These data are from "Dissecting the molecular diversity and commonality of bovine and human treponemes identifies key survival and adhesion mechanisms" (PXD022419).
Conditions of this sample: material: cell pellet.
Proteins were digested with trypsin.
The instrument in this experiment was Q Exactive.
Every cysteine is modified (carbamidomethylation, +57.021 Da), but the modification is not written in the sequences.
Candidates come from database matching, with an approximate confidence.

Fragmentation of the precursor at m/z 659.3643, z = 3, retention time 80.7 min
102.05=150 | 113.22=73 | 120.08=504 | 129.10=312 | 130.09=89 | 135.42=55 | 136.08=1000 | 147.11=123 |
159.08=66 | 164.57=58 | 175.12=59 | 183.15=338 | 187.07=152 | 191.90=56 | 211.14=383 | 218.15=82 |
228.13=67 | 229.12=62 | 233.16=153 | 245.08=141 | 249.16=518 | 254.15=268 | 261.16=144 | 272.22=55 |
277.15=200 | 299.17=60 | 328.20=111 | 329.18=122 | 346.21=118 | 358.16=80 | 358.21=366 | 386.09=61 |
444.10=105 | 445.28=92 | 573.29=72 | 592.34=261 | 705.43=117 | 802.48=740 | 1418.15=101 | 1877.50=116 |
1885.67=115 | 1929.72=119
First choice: GTIFLDEIGEVPLFVQAK, 90%
Elemental formula: C93H146N20O27
Cleavages seen: 8 of 17
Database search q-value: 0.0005
Order not fixed by the main ion series: G1-T2, I3-V11
Fragment annotation: 147.11 y1, 218.15 y2, 346.21 y3, 445.28 y4, 592.34 y5, 705.43 y6, 802.48 y7, 159.08 b2, 129.10 y1-18, 130.09 y1-17, 328.20 y3-18, 329.18 y3-17, 254.15 b3-18, 299.17 int. VQA, 358.16 int. LDE, 358.21 int. PLF, 102.05 Imm-E, 120.08 Imm-F